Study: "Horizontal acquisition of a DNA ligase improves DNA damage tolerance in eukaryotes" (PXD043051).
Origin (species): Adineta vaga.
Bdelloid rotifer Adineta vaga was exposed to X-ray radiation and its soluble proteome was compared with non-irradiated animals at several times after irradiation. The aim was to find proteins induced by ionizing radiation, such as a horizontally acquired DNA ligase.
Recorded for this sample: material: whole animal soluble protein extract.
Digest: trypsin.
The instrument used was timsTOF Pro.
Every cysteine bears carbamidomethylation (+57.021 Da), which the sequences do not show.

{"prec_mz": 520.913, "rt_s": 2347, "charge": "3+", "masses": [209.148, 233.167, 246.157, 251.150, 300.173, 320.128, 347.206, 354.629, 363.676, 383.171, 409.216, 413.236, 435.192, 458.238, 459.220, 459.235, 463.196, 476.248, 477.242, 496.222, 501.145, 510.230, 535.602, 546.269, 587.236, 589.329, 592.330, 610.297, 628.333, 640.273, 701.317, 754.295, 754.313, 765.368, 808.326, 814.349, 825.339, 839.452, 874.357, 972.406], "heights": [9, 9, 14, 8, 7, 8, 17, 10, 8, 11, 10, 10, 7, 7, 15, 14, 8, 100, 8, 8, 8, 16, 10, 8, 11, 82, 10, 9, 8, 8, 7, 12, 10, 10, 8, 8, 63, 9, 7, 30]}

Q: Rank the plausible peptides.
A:
  TGDHVEDAFIETAR	99%

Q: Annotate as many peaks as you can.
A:
  246.157 y2
  347.206 y3
  458.238 y4-H2O
  459.220 y4-NH3
  476.248 y4
  510.230 b5
  589.329 y5
  754.295 b7
  825.339 b8
  972.406 b9

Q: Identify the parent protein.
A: Ras-related protein Rab-14 (EDS130_LOCUS315, A0A814XFH3, Adineta ricciae), residues 158 to 171 (shared; other genes: 9).